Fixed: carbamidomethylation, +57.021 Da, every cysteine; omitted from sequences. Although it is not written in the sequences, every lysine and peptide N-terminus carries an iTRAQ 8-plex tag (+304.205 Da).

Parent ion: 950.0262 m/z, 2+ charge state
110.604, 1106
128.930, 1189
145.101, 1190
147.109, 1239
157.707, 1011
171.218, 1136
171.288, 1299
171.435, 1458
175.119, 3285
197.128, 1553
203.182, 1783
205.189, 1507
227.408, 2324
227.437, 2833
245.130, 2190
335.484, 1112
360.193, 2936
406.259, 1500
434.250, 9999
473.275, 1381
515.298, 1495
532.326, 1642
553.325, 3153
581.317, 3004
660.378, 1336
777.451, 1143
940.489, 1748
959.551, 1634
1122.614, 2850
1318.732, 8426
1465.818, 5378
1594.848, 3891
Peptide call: EFPVYLWQPFLR - 99%
Molecular formula: C88[13C]7H135N20[15N]O20
Calculated mass: 1898.0397 Da
Intensity explained: 73%
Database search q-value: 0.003
Stretches of unproven order: P3-V4, L6-W7, P9-L11
Assigned peaks:
* 175.119 = y1
* 532.326 = y4
* 660.378 = y5
* 959.551 = y7
* 1122.614 = y8
* 1318.732 = y10
* 1465.818 = y11
* 434.250 = b1
* 581.317 = b2
* 777.451 = b4
* 515.298 = y4-NH3
* 1594.848 = b10-NH3
* 406.259 = a1
* 553.325 = a2
* 197.128 = internal PV
* 245.130 = internal FP
* 360.193 = internal PVY
* 473.275 = internal PVYL

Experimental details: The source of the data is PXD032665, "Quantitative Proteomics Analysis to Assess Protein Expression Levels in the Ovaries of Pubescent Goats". Sample: Capra hircus. The proteins were cleaved with trypsin. Acquired on Q Exactive HF.